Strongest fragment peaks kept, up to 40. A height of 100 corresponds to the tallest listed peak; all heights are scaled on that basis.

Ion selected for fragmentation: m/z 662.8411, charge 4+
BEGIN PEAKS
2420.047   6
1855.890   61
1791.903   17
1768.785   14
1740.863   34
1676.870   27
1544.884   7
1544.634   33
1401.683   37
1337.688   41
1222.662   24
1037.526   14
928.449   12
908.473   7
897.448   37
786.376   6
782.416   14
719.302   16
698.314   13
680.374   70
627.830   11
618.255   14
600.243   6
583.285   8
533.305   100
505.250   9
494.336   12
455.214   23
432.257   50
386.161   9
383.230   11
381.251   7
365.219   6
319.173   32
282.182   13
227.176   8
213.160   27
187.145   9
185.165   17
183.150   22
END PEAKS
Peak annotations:
y3 319.173
y4 432.257
PIED internal 455.214
PFLM(ox) internal 505.250
y5 533.305
b5 583.285
b11(2+) 627.830
y6 680.374
b6 698.314
b8 897.448
b16(2+) 928.449
y9 1037.526
b12-64 1337.688
b12 1401.683
b15-64 1676.870
b15 1740.863
b16-64 1791.903
b16 1855.890
Proposed sequence: DPVRDDAKPFLM(ox)PIEDIFTISGR (very strong)
Modifications: oxidation on M12; Calculated mass: 2647.3316 Da; Intensity explained: 67%; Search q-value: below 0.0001; Observed mass: 2647.335 Da

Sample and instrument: Recorded for this sample: organism: Treponema phagedenis; material: cell pellet. The enzyme used for digestion was trypsin. MS/MS acquired on Q Exactive.